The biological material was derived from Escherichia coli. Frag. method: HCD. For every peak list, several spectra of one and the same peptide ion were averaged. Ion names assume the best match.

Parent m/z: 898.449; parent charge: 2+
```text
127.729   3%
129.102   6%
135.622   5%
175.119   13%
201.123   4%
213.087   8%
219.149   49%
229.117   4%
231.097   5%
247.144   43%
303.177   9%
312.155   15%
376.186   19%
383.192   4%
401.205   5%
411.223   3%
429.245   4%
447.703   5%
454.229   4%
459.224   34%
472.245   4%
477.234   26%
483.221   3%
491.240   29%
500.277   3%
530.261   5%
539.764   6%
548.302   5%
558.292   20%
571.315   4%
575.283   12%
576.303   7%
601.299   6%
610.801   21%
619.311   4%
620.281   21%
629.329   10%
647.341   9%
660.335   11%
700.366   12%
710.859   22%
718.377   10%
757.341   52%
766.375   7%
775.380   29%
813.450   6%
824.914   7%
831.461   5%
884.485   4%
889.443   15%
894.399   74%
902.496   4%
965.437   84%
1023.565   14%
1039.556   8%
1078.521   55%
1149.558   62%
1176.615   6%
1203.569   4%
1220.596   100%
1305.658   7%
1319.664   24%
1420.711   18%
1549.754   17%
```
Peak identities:
175.12	y1
201.12	int. TV
213.09	int. ET-H2O
219.15	a2
229.12	int. VE
231.10	int. ET
247.14	b2
303.18	y3
376.19	b3
401.21	int. ETVA
447.70	y8²⁺
459.22	b4-H2O
477.23	b4
483.22	y9²⁺
491.24	y5
539.76	y10²⁺
548.30	a5
558.29	b5-H2O
575.28	y11²⁺
576.30	b5
610.80	y12²⁺
620.28	y6
629.33	b6-H2O
647.34	b6
660.34	y13²⁺
700.37	b7-H2O
710.86	y14²⁺
718.38	b7
757.34	y7
766.38	y15-H2O²⁺
775.38	y15²⁺
813.45	b8-H2O
824.91	y16²⁺
831.46	b8
884.49	b9-H2O
889.44	precursor-H2O²⁺
894.40	y8
902.50	b9
965.44	y9
1039.56	b10
1078.52	y10
1149.56	y11
1176.62	b11
1203.57	y12-NH3
1220.60	y12
1305.66	b12
1319.66	y13
1420.71	y14
1549.75	y15
First choice: FVETVAALAHHEGMGAR
ID confidence: 99%
Elemental formula: C78H122N24O23S | Share of listed intensity explained: 92% | Cleavages seen: 14 of 16 | Stretches of unproven order: G13-M14, G15-A16